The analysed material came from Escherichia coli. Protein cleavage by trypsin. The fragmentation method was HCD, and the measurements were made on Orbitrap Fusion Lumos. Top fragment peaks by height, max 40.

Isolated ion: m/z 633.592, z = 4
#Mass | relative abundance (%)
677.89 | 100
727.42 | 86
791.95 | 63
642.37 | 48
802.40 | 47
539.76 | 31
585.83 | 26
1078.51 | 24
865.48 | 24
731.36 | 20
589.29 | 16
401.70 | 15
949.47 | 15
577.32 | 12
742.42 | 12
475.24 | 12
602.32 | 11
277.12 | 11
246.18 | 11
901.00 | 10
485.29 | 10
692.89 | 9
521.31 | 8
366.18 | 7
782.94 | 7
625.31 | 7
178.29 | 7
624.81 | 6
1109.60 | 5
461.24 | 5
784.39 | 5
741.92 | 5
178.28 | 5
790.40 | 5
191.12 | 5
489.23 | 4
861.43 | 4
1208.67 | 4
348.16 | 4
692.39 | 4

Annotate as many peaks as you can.
246.18 = y2; 521.31 = y9(2+); 585.83 = y10(2+); 642.37 = y11(2+); 677.89 = y12(2+); 727.42 = y13(2+); 485.29 = y13(3+); 791.95 = y14(2+); 865.48 = y15(2+); 577.32 = y15(3+); 901.00 = y16(2+); 489.23 = b5; 602.32 = b6; 731.36 = b7; 366.18 = b7(2+); 802.40 = b8; 401.70 = b8(2+); 949.47 = b9; 475.24 = b9(2+); 1078.51 = b10; 539.76 = b10(2+); 589.29 = b11(2+); 624.81 = b12(2+); 782.94 = y14-H2O(2+); 784.39 = b8-H2O; 461.24 = a5; 277.12 = internal FE; 348.16 = internal EAF; 625.31 = b12(2+) 13C

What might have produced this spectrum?
  SGKSELEAFEVALENVRPTVEVK, probability 99%

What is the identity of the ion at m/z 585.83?
The identity of the m/z 585.83 peak is y10(2+): the last 10 residues (ENVRPTVEVK), charge 2+.

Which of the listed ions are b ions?
b5, b6, b7, b8, b9, b10, b11 and b12.